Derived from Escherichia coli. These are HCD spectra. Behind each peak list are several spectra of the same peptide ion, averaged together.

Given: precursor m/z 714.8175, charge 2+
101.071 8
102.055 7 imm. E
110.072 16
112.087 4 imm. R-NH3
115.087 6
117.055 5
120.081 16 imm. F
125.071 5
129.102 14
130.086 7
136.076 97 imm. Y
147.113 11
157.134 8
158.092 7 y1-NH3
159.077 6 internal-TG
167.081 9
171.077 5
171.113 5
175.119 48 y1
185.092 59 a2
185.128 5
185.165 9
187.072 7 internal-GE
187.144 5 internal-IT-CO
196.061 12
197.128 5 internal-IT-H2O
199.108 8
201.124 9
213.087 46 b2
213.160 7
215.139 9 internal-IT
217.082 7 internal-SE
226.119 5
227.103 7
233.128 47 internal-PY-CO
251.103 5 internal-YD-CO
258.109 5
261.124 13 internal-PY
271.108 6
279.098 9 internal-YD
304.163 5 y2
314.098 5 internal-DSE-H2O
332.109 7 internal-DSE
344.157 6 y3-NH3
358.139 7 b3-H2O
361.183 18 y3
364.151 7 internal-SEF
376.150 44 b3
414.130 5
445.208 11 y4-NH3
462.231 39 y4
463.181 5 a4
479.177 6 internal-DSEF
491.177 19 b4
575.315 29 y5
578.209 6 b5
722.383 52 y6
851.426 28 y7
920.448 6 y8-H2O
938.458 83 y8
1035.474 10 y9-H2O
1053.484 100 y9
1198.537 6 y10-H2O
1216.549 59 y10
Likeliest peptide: DPYDSEFITGER
Estimated confidence: secure
Modified residues: none; Chemical formula: C62H89N15O24; Theoretical neutral mass: 1427.6205 Da; Intensity explained: 84%; Cleavages seen: 10 of 11; Species: Escherichia coli; Residues the ladder does not order: D1-P2